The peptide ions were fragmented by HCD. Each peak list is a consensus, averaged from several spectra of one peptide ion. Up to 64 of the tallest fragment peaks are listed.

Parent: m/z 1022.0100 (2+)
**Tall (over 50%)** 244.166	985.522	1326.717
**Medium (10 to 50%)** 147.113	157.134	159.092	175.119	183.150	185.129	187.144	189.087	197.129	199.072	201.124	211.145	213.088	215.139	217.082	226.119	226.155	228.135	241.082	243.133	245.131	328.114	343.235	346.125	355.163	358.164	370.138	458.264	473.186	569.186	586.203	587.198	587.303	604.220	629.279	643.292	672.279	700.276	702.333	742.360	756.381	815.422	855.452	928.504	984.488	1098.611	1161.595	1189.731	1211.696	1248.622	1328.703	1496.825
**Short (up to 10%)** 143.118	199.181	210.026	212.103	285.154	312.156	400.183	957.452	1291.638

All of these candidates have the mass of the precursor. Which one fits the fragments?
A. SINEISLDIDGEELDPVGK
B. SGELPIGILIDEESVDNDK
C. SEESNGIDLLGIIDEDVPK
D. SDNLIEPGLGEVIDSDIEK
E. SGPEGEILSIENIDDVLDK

C. Matched ions (b and y): 3 for A, 1 for B, 16 for C, 1 for D and 2 for E.

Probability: 99%
Explained peaks:
- y1, 147.113
- a2, 189.087
- internal VP, 197.129
- b2-H2O, 199.072
- b2, 217.082
- y2-H2O, 226.155
- y2, 244.166
- internal NGI, 285.154
- internal DVP, 312.156
- b3-H2O, 328.114
- y3, 343.235
- b3, 346.125
- internal IDE, 358.164
- internal NGID, 400.183
- y4, 458.264
- internal IDED, 473.186
- b6-NH3, 587.198
- y5, 587.303
- b6, 604.220
- b7-NH3, 700.276
- y6, 702.333
- y7, 815.422
- y8, 928.504
- y9, 985.522
- y10, 1098.611
- y11, 1211.696
- y12, 1326.717
- y14, 1496.825